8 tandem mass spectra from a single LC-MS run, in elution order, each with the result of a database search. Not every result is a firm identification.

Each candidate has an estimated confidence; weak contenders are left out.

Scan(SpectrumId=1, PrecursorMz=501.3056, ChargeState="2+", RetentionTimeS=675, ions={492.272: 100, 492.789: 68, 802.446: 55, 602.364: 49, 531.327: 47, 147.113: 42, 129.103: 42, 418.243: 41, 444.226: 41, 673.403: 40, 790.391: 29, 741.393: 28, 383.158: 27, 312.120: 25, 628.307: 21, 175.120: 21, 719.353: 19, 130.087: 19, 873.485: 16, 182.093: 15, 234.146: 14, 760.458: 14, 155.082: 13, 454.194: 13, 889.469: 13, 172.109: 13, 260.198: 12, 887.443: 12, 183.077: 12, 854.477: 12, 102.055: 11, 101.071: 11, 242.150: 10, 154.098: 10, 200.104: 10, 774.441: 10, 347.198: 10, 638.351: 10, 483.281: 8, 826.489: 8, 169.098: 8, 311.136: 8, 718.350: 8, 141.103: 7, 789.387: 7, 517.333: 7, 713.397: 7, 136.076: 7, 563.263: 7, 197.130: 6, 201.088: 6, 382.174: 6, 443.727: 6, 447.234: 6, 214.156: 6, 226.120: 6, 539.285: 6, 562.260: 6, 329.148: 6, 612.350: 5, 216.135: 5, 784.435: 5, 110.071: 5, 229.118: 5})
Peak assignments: [(147.113, "y1"), (234.146, "y2"), (517.333, "y5"), (760.458, "y7"), (242.150, "b2"), (129.103, "y1-H2O"), (130.087, "y1-NH3"), (216.135, "y2-H2O"), (539.285, "b5-NH3"), (638.351, "b6-NH3"), (101.071, "a1"), (214.156, "a2"), (492.789, "parent-NH3^2+")]
Assignment: QLDKAVLSK
Assignment confidence: 70%
Lower-ranked matches: something unlisted (30%)
Neutral mass: 1000.597 Da
Likely co-fragmented peptide: IPAGVDTGNR/2 at m/z 500.27, with y1 175.120, y4 447.234, y5 562.260, y7 718.350, y8 789.387

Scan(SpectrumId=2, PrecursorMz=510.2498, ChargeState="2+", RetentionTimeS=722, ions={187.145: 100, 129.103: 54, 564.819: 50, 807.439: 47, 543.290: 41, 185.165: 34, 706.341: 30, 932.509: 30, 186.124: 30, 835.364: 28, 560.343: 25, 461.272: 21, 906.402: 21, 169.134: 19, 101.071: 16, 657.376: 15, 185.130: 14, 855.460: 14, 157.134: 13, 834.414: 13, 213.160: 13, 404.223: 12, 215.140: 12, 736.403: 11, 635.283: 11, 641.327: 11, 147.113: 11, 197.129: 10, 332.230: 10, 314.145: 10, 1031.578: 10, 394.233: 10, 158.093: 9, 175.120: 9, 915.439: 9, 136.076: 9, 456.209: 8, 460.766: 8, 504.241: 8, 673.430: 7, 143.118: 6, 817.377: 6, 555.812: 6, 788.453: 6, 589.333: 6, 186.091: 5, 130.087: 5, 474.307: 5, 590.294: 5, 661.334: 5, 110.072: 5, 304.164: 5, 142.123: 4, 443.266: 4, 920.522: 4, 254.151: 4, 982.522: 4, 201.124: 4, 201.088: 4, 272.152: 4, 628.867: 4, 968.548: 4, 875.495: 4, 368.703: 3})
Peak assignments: [(175.120, "y1"), (304.164, "y2"), (504.241, "y4"), (635.283, "y5"), (835.364, "y7"), (906.402, "y8"), (185.130, "b2"), (158.093, "y1-NH3"), (157.134, "a2")]
Assignment: IAEAMAEER
Assignment confidence: 85%
Lower-ranked matches: something unlisted (15%)
Modifications: none; Bonds covered: 6 of 8; Protein: DNA polymerase III subunit alpha (dnaE, Q72CD0); Organism: Nitratidesulfovibrio vulgaris; Neutral mass: 1018.485 Da; Residues whose order the peaks leave open: E3-A4, A6-E7
Likely co-fragmented peptide: TIGKPVGSDIVEGKK/3 at m/z 509.97, with y1 147.113, b2 215.140, y3 332.230, y4 461.272, y5 560.343, y6 673.430, y7 788.453, b9 855.460, y9 932.509, b10 968.548, y10 1031.578

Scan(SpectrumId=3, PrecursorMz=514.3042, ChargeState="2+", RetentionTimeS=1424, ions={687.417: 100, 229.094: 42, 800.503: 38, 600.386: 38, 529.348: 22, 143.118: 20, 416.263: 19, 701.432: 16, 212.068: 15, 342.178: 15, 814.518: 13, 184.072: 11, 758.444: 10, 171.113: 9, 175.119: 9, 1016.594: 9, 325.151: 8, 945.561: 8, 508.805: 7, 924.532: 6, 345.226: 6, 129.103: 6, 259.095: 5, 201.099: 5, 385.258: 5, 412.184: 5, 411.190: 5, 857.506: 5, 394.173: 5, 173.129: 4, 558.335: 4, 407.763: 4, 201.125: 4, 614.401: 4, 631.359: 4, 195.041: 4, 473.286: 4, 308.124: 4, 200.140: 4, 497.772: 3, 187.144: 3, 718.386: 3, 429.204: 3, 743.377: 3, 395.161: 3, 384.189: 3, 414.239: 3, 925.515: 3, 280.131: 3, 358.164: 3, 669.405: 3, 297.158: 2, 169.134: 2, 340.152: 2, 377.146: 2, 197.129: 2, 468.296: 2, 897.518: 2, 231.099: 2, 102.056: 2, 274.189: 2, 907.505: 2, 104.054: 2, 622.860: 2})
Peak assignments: [(175.119, "y1"), (274.189, "y2"), (468.296, "y4"), (631.359, "y5"), (201.125, "b2"), (173.129, "a2")]
Assignment: SLPVYPPVR
Assignment confidence: 60%
Lower-ranked matches: something unlisted (40%)
Neutral mass: 1026.594 Da
Likely co-fragmented peptide: NNLSALAAVR/2 at m/z 514.80, with b2 229.094, b3 342.178, y3 345.226, y4 416.263, y5 529.348, y6 600.386, y7 687.417, y8 800.503

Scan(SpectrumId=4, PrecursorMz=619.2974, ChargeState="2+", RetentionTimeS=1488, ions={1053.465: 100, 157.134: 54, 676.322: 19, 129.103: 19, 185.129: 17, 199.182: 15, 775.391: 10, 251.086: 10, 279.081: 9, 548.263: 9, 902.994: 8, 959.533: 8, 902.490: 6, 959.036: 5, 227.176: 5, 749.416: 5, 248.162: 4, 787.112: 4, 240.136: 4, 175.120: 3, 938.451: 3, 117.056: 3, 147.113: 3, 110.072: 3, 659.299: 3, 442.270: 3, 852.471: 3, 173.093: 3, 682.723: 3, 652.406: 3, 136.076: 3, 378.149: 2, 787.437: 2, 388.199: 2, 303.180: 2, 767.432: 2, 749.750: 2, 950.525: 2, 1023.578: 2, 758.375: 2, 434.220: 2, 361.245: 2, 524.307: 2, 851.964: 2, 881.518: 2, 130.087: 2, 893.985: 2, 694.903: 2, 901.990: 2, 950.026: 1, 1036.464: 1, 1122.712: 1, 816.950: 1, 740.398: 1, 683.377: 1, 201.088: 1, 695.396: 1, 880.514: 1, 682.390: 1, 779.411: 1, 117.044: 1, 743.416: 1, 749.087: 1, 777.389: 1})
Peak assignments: none
Assignment: unknown
Neutral mass: 1236.580 Da
Some peaks fit a peptide that may have been co-isolated: LLAEKLTANEHEKLIDKYLTK/4 at m/z 618.36, with y1 147.113, b2 227.176, y2 248.162, y3 361.245, y4 524.307, y5 652.406, y6 767.432, y7 880.514

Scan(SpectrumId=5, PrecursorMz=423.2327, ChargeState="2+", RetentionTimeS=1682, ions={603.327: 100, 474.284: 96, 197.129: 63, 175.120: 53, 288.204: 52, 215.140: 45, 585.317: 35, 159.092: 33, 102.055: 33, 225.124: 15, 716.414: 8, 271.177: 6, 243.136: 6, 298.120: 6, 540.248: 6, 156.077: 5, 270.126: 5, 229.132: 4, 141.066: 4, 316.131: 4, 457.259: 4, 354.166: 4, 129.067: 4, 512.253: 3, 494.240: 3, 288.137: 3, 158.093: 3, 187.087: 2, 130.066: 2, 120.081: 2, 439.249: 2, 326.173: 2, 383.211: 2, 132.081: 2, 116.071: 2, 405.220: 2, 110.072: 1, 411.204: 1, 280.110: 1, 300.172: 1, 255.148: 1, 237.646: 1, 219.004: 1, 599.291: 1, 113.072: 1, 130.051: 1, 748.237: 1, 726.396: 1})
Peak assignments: [(175.120, "y1"), (288.204, "y2"), (603.327, "y5"), (716.414, "y6"), (243.136, "b2"), (158.093, "y1-NH3"), (271.177, "y2-NH3"), (585.317, "y5-H2O"), (225.124, "b2-H2O"), (540.248, "b5-H2O"), (102.055, "a1"), (215.140, "a2")]
Assignment: ELPMSLR
Assignment confidence: 60%
Lower-ranked matches: something unlisted (40%)
Neutral mass: 844.451 Da

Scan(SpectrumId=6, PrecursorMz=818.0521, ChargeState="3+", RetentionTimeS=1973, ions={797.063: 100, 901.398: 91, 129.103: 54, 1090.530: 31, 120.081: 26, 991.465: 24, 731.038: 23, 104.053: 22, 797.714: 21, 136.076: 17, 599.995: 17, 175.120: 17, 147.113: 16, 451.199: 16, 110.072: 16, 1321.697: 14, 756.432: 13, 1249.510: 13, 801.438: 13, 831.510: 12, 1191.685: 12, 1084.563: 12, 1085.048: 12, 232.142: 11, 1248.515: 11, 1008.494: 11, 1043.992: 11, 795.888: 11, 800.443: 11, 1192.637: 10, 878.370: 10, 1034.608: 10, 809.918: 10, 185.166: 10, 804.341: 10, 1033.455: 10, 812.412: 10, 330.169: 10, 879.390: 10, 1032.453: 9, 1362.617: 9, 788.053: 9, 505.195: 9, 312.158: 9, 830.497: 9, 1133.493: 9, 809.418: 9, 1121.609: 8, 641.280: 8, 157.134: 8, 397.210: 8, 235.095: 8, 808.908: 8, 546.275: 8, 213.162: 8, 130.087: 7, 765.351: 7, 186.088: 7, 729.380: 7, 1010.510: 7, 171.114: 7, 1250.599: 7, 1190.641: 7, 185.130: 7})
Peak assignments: none
Assignment: no confident match
Neutral mass: 2451.134 Da

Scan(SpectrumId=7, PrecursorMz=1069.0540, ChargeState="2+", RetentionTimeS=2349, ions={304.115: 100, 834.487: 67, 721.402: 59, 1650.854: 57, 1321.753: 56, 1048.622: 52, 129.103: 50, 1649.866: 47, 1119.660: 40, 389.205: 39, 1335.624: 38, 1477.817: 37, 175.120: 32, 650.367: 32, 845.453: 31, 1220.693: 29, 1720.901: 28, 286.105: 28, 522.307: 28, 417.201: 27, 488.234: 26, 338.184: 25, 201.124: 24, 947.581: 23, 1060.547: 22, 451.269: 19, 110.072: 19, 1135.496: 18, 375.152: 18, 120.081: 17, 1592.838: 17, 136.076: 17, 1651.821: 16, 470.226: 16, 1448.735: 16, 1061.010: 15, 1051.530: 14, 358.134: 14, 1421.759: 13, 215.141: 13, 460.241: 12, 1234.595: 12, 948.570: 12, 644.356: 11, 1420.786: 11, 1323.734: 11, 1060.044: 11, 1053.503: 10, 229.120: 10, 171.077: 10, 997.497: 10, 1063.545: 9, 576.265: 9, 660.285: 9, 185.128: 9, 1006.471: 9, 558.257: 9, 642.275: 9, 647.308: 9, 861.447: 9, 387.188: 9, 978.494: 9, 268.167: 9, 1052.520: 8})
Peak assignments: none
Assignment: not identified
Neutral mass: 2136.093 Da

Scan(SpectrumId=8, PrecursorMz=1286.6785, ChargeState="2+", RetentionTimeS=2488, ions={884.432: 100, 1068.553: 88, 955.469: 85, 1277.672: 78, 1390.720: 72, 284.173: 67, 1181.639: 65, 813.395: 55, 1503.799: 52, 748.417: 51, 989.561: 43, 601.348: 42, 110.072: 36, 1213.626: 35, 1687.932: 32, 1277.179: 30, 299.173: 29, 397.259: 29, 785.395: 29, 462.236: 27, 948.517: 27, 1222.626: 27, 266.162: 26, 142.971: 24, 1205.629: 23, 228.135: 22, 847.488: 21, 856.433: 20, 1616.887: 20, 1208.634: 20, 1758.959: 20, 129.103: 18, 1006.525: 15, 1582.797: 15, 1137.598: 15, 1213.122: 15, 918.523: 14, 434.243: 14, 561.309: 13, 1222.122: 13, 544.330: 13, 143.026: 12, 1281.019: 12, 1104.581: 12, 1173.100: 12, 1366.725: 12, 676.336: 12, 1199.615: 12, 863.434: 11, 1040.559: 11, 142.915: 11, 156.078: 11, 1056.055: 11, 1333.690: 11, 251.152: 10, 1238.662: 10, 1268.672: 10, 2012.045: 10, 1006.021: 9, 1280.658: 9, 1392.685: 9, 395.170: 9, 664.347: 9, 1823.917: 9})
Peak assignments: none
Assignment: no reliable match
Neutral mass: 2571.342 Da

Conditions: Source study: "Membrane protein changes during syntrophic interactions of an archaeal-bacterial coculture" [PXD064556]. The study's record names Nitratidesulfovibrio vulgaris str. Hildenborough and Methanococcus maripaludis S2. The sample: material: whole cells; medium: CCMA medium, anaerobic, 37 °C; time: stationary phase. For digestion, trypsin was used. The mass spectrometer used was Orbitrap Exploris 480, with HCD as the fragmentation method.